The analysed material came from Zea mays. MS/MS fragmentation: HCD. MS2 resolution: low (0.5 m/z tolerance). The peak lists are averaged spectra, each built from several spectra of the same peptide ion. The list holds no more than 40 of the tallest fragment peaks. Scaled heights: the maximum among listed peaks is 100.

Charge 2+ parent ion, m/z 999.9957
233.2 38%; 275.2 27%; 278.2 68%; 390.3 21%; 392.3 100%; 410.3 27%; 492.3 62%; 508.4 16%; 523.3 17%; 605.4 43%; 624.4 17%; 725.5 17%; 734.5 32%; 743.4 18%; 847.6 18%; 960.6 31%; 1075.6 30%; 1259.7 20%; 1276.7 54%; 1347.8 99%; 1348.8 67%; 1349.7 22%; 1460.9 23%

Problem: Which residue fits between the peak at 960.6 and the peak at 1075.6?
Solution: Between the peaks lies a gap of 115.0, matching aspartate (D), for which the residue mass is 115.0.

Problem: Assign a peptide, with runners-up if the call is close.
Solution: EYVFIANSDNLGAIVDMK
Match probability: 99%

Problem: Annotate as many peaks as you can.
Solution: 392.3 b3 | 1347.8 y13 | 278.2 y2 | 1348.8 y13 isotope | 492.3 y4 | 1276.7 y12 | 605.4 y5 | 960.6 y9 | 1075.6 y10 | 275.2 b2-H2O | 1460.9 y14 | 1259.7 y12-NH3 | 624.4 a5